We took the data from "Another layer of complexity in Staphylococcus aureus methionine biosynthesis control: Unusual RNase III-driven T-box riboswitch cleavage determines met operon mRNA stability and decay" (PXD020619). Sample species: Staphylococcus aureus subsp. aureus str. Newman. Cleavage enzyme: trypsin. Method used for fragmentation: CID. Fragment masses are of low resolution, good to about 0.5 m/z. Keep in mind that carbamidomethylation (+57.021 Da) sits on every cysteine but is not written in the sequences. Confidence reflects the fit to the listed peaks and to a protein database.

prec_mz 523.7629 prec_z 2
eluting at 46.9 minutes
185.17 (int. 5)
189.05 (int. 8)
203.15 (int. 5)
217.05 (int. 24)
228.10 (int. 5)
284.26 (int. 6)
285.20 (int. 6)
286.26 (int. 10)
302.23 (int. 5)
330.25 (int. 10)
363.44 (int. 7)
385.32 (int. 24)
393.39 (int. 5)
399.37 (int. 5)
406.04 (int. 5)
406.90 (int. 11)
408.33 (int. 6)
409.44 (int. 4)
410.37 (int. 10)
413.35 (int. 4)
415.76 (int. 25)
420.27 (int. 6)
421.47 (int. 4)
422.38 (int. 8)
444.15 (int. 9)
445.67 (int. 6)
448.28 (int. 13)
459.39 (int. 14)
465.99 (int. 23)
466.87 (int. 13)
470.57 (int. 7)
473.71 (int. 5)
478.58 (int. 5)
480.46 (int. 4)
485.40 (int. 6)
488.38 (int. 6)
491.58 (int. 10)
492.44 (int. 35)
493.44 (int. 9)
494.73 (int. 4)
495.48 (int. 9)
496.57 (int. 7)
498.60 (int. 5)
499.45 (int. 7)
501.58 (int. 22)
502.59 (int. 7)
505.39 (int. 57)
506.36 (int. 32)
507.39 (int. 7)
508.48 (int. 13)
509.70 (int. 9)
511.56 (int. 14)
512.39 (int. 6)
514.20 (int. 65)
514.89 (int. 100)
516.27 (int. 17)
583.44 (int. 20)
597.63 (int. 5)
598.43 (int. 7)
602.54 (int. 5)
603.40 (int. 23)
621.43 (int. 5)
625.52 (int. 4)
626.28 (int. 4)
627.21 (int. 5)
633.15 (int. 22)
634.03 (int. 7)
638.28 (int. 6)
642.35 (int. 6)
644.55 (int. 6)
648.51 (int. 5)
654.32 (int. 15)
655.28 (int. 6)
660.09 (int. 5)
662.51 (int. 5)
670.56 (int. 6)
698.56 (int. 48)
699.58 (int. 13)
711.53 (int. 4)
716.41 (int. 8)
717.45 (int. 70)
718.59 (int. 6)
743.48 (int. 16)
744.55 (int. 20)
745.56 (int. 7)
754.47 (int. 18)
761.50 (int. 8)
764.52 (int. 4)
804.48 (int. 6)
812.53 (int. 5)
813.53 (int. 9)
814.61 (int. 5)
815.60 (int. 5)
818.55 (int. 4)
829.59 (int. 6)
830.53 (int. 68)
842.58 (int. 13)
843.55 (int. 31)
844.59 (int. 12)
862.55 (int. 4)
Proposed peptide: SEINSMVTR(+10.01), confident, 99%
Mass error: +1.0 ppm; Cleavages seen: 7 of 8; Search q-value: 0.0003; From protein: Cyclic-di-AMP phosphodiesterase (NWMN_0013, A0A0H3K601); Protein's organism: Staphylococcus aureus
Peak labels: {"185.17": "y1", "217.05": "b2", "286.26": "y2", "330.25": "b3", "385.32": "y3", "415.76": "y7++", "444.15": "b4", "514.89": "precursor-H2O++", "516.27": "y4", "603.40": "y5", "717.45": "y6", "718.59": "y6 isotope", "743.48": "b7-H2O", "761.50": "b7", "812.53": "y7-H2O", "813.53": "y7-NH3", "814.61": "y7-NH3 isotope", "830.53": "y7", "862.55": "b8"}